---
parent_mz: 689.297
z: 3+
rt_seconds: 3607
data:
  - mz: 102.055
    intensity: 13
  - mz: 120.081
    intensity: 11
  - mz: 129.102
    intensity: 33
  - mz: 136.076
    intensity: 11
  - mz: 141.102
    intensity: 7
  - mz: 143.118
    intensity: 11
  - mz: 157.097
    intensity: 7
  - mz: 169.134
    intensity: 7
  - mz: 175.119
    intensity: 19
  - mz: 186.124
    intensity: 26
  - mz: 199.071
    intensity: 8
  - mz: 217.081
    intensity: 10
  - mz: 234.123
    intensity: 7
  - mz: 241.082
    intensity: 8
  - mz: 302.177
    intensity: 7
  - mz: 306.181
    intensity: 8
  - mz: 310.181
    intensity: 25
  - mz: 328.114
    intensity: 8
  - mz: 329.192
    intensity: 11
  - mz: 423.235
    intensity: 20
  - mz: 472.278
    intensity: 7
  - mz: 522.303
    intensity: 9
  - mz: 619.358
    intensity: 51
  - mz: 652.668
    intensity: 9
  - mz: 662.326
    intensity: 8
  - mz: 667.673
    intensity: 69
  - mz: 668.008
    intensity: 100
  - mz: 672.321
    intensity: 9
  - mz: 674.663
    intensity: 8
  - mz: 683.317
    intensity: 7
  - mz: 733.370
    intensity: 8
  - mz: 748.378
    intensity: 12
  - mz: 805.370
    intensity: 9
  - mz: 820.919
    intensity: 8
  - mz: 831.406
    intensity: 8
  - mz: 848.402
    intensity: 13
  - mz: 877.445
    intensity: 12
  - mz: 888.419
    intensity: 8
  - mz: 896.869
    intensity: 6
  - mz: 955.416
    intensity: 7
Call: [-17.0265]-QESENSC[+57.0215]NKEEEPVFTR
Confidence in the match: 0.99
Modifications: cyclisation to pyroglutamate on the N-terminus and carbamidomethylation on C7; Molecular formula: C84H128N24O35S; Monoisotopic mass: 2064.8695 Da; Explained intensity: 30%; Bond coverage: 8 of 16; Source protein: Protein PRRC2C (PRRC2C, Q9Y520); Residues: 614-630; Precursor neutral mass: 2064.869 Da; Residues the ladder does not order: Q1-E2, N5-E10, F15-T16
Peaks accounted for: 102.055 imm. E; 120.081 imm. F; 175.119 y1; 241.082 b2; 310.181 y5++; 328.114 b3; 423.235 y3; 522.303 y4; 619.358 y5; 805.370 y13++; 877.445 y7

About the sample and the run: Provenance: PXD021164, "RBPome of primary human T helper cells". Species of origin: Homo sapiens. Sample details: material: CD4+ T helper cells (TH0 culture); treatment: UV crosslinking; extract: oligo-dT RNA interactome capture eluate, RNase treated. Protease: trypsin. Instrument used: Q Exactive HF. Fragmentation used: HCD.